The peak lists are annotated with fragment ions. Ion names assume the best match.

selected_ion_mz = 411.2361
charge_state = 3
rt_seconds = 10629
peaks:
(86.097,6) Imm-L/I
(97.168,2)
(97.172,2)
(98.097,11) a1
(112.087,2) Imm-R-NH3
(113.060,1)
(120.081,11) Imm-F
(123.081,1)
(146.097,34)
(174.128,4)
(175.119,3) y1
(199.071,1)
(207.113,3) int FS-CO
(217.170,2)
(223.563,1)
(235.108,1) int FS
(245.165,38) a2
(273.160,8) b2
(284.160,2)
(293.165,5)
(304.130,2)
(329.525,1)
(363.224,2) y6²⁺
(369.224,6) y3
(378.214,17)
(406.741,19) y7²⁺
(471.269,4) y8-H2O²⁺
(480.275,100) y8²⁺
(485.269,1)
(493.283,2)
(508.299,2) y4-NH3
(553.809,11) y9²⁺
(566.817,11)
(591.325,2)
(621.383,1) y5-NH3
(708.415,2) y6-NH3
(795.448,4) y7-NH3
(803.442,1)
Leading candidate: (+26.02)-VFFSSIRPPR
Match confidence: fairly confident, 85%
Calculated mass: 1230.6873 Da; Mass error: -0.7 ppm; Backbone bonds with an ion: 6 of 9; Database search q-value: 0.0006; Protein match: Staphylococcal nuclease domain-containing protein 1 (Tudor-SN, Q9W0S7); Location: 373-382; Species: Drosophila melanogaster; Measured neutral mass: 1230.686 Da; Order not shown by the fragments: S5-R7

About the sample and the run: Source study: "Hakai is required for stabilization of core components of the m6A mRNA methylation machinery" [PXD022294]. Biological source: Drosophila melanogaster. Recorded for this sample: strain: S2R+; material: cells; genotype: control knockdown (lacZ dsRNA). Cleaved with trypsin. The spectra come from Q Exactive Plus, and fragmentation was by HCD.